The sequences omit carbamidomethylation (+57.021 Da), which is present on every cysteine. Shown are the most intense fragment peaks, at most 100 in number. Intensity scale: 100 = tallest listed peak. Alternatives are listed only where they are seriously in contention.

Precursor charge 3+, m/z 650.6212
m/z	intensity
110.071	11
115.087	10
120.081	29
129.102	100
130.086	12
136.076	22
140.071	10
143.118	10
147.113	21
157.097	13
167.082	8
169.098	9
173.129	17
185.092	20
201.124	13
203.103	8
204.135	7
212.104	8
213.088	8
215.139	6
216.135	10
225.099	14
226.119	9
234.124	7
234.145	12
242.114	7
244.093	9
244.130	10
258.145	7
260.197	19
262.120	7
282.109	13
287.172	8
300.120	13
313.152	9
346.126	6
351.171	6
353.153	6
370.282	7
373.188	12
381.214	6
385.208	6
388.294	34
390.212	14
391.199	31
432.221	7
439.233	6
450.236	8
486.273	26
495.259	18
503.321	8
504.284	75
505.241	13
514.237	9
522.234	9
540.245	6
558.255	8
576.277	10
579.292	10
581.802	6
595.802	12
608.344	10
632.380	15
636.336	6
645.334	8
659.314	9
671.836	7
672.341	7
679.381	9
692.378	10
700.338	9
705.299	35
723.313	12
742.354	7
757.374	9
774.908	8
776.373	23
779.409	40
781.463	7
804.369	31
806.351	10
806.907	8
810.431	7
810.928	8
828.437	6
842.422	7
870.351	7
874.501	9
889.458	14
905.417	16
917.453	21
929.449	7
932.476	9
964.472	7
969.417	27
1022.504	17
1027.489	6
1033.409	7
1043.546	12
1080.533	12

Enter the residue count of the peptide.
17 residues.

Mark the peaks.
705.299 b(6) | 804.369 b(7) | 120.081 immonium F | 969.417 y(9)-CH4SO | 776.373 a(7) | 136.076 immonium Y | 917.453 b(8) | 390.212 y(4) | 889.458 a(8) | 505.241 y(5) | 373.188 y(4)-NH3 | 723.313 y(7) | 806.351 y(8)-CH4SO | 576.277 y(6) | 659.314 y(7)-CH4SO | 870.351 y(8) | 1033.409 y(9) | 353.153 b(6)(2+)

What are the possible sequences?
  DRDGFNVIYM[+15.9949]M[+15.9949]ADSGAR (0.99)

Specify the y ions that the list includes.
y4, y5, y6, y7, y8 and y9.

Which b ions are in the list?
b6, b7 and b8.

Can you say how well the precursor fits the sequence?
The calculated m/z equals 650.6209; accordingly, the error equals +0.5 ppm.

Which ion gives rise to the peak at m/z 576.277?
The annotation at m/z 576.277 is y(6), which stands for the last 6 residues (ADSGAR), charge 1+.